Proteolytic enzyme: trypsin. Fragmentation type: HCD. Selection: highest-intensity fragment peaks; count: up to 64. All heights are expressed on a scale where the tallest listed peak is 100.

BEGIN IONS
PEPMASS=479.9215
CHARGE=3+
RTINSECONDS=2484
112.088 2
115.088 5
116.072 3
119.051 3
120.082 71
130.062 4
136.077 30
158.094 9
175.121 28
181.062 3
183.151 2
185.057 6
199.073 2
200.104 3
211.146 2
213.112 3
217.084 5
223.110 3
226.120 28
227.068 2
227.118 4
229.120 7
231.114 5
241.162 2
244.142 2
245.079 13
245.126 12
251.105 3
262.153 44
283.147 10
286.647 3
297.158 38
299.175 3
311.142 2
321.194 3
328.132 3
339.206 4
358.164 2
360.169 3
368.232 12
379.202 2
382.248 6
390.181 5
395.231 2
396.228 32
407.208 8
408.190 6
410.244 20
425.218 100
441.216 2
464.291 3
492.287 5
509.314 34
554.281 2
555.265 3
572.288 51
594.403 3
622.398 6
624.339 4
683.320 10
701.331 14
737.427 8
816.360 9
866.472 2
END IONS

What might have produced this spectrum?
IPQAVIDEFYSR
Estimated confidence: 99%

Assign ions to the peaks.
112.09 → Imm-R-NH3
120.08 → Imm-F
136.08 → Imm-Y
158.09 → y1-NH3
175.12 → y1
183.15 → a2
200.10 → QA internal
211.15 → b2
213.11 → y3(2+)
217.08 → DE-CO internal
223.11 → YS-CO internal
226.12 → PQ internal
227.07 → DE-H2O internal
229.12 → ID internal
244.14 → y2-H2O
245.08 → DE internal
245.13 → y2-NH3
251.11 → YS internal
262.15 → y2
283.15 → FY-CO internal
286.65 → y4(2+)
297.16 → PQA internal
299.18 → QAV internal
311.14 → FY internal
321.19 → b3-H2O
339.21 → b3
358.16 → IDE internal
382.25 → a4
396.23 → PQAV internal
407.21 → y3-H2O
408.19 → y3-NH3
410.24 → b4
425.22 → y3
492.29 → b5-NH3
509.31 → b5
554.28 → y4-H2O
555.27 → y4-NH3
572.29 → y4
594.40 → a6
622.40 → b6
624.34 → PQAVID internal
683.32 → y5-H2O
701.33 → y5
737.43 → b7
816.36 → y6
866.47 → b8

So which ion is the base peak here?
At m/z 425.218 the ion is y3, which denotes the last 3 residues (YSR), charge 1+.

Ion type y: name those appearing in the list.
y1, y2, y3, y4, y5 and y6.